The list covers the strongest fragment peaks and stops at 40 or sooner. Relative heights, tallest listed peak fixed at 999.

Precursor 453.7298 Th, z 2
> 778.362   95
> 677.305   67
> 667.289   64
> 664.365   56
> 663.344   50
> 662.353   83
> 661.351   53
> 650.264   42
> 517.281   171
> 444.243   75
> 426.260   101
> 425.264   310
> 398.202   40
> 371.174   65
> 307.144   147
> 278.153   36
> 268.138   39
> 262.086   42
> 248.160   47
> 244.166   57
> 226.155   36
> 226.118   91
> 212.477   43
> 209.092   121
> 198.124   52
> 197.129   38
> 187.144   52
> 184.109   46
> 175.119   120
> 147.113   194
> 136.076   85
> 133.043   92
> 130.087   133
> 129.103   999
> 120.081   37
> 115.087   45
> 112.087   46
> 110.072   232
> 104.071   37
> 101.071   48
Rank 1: KTC[Carbamidomethyl]PIC[Carbamidomethyl]K (prob. 0.99)
PTMs: carbamidomethylation on C3 and carbamidomethylation on C6; Molecular formula: C37H67N11O11S2; Mass error: -1.4 ppm; Matched intensity: 45%; Backbone bonds with an ion: 5 of 6; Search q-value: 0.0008; Neutral mass: 905.445 Da; Order not fixed by the main ion series: P4-I5
Matched peaks:
> 778.362   95 y6
> 677.305   67 y5
> 667.289   64 unassigned
> 664.365   56 unassigned
> 663.344   50 unassigned
> 662.353   83 unassigned
> 661.351   53 unassigned
> 650.264   42 unassigned
> 517.281   171 y4
> 444.243   75 unassigned
> 426.260   101 unassigned
> 425.264   310 unassigned
> 398.202   40 unassigned
> 371.174   65 unassigned
> 307.144   147 y2
> 278.153   36 unassigned
> 268.138   39 unassigned
> 262.086   42 unassigned
> 248.160   47 unassigned
> 244.166   57 unassigned
> 226.155   36 unassigned
> 226.118   91 unassigned
> 212.477   43 unassigned
> 209.092   121 unassigned
> 198.124   52 unassigned
> 197.129   38 unassigned
> 187.144   52 unassigned
> 184.109   46 unassigned
> 175.119   120 unassigned
> 147.113   194 y1
> 136.076   85 unassigned
> 133.043   92 imm. C(cam)
> 130.087   133 y1-NH3
> 129.103   999 y1-H2O
> 120.081   37 unassigned
> 115.087   45 unassigned
> 112.087   46 unassigned
> 110.072   232 unassigned
> 104.071   37 unassigned
> 101.071   48 unassigned

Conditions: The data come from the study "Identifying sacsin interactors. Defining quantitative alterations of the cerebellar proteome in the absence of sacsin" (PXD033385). Species in the dataset: Homo sapiens and Mus musculus. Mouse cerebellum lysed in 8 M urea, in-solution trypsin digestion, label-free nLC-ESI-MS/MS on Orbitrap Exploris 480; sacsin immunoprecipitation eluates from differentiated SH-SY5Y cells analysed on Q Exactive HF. Sample details: strain: SH-SY5Y; material: SH-SY5Y cells differentiated into neurons; genotype: SACS knockout; treatment: anti-sacsin immunoprecipitation; extract: sacsin immunoprecipitation eluate; method: Q Exactive HF. The proteins were cleaved with trypsin. The peptide ions were fragmented by HCD.